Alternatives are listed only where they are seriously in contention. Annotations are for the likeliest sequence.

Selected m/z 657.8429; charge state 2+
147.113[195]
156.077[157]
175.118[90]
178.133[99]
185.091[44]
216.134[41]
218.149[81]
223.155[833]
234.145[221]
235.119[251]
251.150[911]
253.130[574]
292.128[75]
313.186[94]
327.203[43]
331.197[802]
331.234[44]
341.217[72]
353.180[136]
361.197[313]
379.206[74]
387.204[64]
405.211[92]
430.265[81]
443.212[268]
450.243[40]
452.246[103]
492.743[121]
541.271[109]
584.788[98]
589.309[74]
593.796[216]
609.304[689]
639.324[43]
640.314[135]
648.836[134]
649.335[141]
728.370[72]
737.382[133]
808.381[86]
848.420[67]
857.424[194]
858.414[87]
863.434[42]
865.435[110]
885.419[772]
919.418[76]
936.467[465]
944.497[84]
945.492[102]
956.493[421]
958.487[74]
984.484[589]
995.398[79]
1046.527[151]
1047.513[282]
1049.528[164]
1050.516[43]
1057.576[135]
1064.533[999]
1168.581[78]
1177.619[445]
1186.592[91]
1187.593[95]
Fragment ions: 147.113 is y1+ +K, 234.145 is y2+ +S, 331.197 is y3+ +P, 430.265 is y4+ +V, 737.382 is y7+ +GVE[+21.9819], 865.435 is y8+ +Q, 936.467 is y9+ +A, 1064.533 is y10+ +Q, 1177.619 is y11+ +L, 589.309 is y11++, 251.150 is b2+ +HL, 379.206 is b3+ +Q, 450.243 is b4+ +A, 885.419 is b8+, 443.212 is b8++, 984.484 is b9+ +V, 492.743 is b9++, 541.271 is b10++ +P, 1168.581 is b11+ +S, 584.788 is b11++, 216.134 is y2-H2O+, 313.186 is y3-H2O+, 848.420 is y8-NH3+, 1046.527 is y10-H2O+, 1047.513 is y10-NH3+, 361.197 is b3-H2O+, 223.155 is a2+, 857.424 is a8+, 956.493 is a9+, 648.836 is prec-H2O++, 649.335 is prec-NH3++, 185.091 is internal PS
Candidates:
  HLQAQGVEVPSK plus a sodium ion in place of a proton (+21.982 Da), site not determined, very likely
Neutral mass: 1313.671 Da

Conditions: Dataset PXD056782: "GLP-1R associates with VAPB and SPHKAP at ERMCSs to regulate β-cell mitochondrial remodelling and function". Organism: Rattus norvegicus. Sample conditions: material: beta cell line (insulinoma cells); extract: anti-FLAG co-immunoprecipitate, on-bead tryptic digest. Cleavage enzyme: trypsin. Data were collected with HCD fragmentation on Q Exactive.